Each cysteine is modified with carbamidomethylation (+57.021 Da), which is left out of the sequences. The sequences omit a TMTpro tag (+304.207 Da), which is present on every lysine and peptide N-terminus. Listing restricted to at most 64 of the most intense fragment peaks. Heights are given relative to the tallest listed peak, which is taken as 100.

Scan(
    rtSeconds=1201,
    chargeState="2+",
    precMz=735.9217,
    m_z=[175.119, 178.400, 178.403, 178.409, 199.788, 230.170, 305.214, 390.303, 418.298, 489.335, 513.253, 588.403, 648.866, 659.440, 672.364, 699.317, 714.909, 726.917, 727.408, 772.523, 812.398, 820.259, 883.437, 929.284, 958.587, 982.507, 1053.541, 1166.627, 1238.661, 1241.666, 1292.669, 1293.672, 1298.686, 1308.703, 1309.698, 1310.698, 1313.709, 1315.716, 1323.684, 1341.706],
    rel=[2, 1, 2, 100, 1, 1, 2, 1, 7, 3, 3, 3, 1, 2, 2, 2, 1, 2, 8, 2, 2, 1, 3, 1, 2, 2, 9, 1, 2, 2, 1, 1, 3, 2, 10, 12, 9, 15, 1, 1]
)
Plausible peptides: {"IAVALGENHSR": "almost certain, 99%"}
Modified residues: only the fixed ones
Chemical formula: C57[13C]7H108N18[15N]2O19
Precursor error: +0.9 ppm
Bond coverage: 7 of 10
Source protein: Importin-13 (IPO13, O94829)
Protein positions: 311-321
Observed mass: 1469.829 Da
Fragment annotation: 1053.54 is y10 | 727.41 is p-17^2 | 418.30 is b1 | 513.25 is y4 | 489.34 is b2 | 883.44 is y8 | 588.40 is b3 | 958.59 is b7 | 659.44 is b4 | 699.32 is y6 | 726.92 is p-18^2 | 982.51 is y9 | 305.21 is cleaved tag | 812.40 is y7 | 175.12 is y1 | 772.52 is b5 | 648.87 is b10^2 | 390.30 is a1

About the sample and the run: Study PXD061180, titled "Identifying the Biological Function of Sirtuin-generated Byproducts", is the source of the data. Sample origin: Homo sapiens. Recorded for this sample: strain: HCT116; material: cell lysate; extract: soluble fraction after 48-58 °C heat gradient; multiplexed treatments: water control, O-acetyl-ADP-ribose, ADP-ribose, nicotinamide, NAD, AMP (1 mM each). Proteins were cut into peptides with trypsin. Acquisition details: instrument Orbitrap Fusion Lumos, fragmentation HCD.